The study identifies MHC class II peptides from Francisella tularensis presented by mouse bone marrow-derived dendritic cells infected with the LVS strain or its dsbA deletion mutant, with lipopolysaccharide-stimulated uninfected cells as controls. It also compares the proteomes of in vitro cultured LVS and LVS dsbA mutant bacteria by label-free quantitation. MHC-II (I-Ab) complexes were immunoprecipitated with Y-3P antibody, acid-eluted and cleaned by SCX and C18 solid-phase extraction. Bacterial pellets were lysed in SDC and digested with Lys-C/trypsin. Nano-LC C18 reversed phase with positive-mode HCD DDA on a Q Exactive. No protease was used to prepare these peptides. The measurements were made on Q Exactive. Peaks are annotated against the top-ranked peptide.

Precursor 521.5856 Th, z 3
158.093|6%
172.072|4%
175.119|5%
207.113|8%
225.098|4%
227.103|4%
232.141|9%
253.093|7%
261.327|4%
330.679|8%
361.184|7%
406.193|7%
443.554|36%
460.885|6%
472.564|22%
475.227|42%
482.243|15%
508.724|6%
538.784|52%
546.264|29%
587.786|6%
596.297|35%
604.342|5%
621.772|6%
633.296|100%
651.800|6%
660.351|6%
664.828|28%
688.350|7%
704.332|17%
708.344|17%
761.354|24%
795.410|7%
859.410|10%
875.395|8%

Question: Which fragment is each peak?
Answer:
- 175.119: y1
- 232.141: y2
- 361.184: y3
- 475.227: y4
- 546.264: y5
- 633.296: y6
- 704.332: y7
- 761.354: y8
- 875.395: y9
- 688.350: b6
- 859.410: b8
- 158.093: y1-NH3
- 795.410: b8-CH4SO
- 660.351: a6
- 172.072: int. NG

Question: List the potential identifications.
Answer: GDM[Oxidation]RLVNGASANEGR
Reliability: near certain, 99%

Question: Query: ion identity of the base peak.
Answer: m/z 633.296 is y6: the last 6 residues (SANEGR), charge 1+.

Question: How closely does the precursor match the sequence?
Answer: Since the calculated m/z is 521.5828, the error works out to +5.3 ppm.

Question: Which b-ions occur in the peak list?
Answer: b6 and b8.